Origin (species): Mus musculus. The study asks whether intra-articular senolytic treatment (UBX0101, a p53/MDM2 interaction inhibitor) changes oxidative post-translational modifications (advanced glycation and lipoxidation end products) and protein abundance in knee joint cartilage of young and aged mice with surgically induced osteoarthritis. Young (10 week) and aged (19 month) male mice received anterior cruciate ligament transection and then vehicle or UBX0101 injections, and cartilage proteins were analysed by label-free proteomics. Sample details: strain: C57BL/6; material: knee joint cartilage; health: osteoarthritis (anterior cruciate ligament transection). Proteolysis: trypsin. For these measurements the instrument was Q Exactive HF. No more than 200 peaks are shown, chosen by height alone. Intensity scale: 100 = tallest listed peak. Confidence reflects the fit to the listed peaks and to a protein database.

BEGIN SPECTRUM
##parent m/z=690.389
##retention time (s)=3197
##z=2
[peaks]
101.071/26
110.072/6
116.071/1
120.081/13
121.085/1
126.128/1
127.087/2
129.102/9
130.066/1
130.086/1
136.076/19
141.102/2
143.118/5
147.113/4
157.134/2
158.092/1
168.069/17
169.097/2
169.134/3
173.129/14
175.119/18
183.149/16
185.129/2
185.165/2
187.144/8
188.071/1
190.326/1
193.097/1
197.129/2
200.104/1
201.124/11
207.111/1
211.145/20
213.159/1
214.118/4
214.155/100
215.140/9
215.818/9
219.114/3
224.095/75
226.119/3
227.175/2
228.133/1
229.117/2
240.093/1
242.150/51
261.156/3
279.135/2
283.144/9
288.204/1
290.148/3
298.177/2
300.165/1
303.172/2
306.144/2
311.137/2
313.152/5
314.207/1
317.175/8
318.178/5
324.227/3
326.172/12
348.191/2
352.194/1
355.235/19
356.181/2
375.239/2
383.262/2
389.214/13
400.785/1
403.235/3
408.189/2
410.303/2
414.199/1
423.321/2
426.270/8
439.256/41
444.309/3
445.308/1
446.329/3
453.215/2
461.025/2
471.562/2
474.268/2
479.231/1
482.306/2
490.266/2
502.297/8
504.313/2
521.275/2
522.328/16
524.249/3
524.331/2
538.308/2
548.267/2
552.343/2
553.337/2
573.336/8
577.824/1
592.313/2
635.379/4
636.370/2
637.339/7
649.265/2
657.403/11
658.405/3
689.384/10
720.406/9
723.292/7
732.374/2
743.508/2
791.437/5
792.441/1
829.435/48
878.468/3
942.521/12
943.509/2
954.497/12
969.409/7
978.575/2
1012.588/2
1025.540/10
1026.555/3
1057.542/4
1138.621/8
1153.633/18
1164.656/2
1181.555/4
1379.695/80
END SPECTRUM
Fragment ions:
ion	m/z
y1 +K	147.113
y2 +N	261.156
y4 +AG	389.214
y5 +L	502.297
y6 +A	573.336
y7 +F	720.406
y8 +A	791.437
y9 +Y	954.497
y10 +A	1025.540
y11 +L	1138.621
b2 +(+57.02)-AL	242.150
b3 +L	355.235
b4 +A	426.270
b8	878.468
y1-H2O	129.102
y1-NH3	130.086
y3-H2O	300.165
y7-NH3++	352.194
a1	101.071
a2	214.155
internal-AFA	290.148
internal-AYA	306.144
internal-LAY	348.191
internal-AFAL	403.235
internal-AYAF	453.215
imm. F	120.081
imm. Y	136.076
imm. F 13C	121.085
y8 13C	792.441
Matches:
1) (+57.02)-ALLAYAFALAGNK 65%